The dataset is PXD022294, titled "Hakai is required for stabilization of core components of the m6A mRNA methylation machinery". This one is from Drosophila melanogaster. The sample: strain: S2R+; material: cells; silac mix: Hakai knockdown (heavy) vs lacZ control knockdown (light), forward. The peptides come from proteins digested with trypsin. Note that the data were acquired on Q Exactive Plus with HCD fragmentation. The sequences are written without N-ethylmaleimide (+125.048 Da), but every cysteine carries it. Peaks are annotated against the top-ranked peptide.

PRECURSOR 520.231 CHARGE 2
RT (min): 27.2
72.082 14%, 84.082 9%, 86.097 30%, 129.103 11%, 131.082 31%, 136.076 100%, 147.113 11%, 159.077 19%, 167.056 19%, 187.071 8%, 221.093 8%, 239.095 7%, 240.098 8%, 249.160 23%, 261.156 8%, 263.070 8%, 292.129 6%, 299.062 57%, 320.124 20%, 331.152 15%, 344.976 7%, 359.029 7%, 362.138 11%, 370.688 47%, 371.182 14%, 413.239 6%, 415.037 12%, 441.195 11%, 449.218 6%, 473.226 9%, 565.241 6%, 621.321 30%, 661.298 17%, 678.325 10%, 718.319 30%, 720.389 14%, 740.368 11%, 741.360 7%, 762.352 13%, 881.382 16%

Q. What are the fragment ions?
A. y4 565.241; y5 678.325; b2 263.070; b3 362.138; y5-NH3 661.298; y5-NH3^2+ 331.152; imm. V 72.082; imm. L/I 86.097

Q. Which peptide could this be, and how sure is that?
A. M[Oxidation]DVLENM[Oxidation]R
Probability correct: 99%

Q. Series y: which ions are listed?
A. y4 and y5.

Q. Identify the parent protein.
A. Ada2a-containing complex component 3, isoform D (Atac3, M9NFF9), residues 259 to 266; it is shared, with other genes numbering 1.